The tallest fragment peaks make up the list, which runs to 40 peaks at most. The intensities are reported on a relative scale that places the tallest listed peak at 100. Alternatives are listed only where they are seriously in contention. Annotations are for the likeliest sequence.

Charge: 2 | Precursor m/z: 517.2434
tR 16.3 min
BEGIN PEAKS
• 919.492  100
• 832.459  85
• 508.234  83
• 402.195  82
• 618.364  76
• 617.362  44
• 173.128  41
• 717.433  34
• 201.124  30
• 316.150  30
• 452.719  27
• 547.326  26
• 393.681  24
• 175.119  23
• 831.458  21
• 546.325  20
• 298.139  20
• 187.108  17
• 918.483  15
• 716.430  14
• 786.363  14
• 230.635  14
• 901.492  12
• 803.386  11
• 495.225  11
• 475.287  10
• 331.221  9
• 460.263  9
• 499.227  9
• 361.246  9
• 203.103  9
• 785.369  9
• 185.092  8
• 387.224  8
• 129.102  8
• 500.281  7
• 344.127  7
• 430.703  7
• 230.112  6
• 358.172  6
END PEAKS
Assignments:
- y(1), 175.119
- y(2), 331.221
- y(3), 460.263
- y(6), 803.386
- y(6)^2, 402.195
- y(7)^2, 452.719
- y(6)-H2O, 785.369
- y(6)-NH3, 786.363
- y(6)-NH3^2, 393.681
- a(2), 203.103
- parent-H2O^2, 508.234
- int(PMD), 344.127
Sequence: ETPMDERR
Confidence: 99%
Modifications: none
Chemical formula: C40H68N14O16S
Calculated mass: 1032.4658 Da
Precursor error: +6.2 ppm
Intensity explained: 31%
Bond coverage: 5 of 7
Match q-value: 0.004
Protein match: Small ribosomal subunit protein bS21 (rpsU, B2UNE2)
Organism: Akkermansia muciniphila
Precursor neutral mass: 1032.472 Da
Peptide ends: one end was not made by the enzyme
Stretches of unproven order: P3-D5

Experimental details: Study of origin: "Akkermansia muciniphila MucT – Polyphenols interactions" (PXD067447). Taxon: Akkermansia muciniphila ATCC BAA-835. Conditions of this sample: strain: MucT (ATCC BAA-835); material: cells; medium: basal medium; treatment: vehicle control; time: 12 h. The proteins were cleaved with trypsin. Tandem mass spectra were obtained on Orbitrap Exploris 480 by means of HCD fragmentation.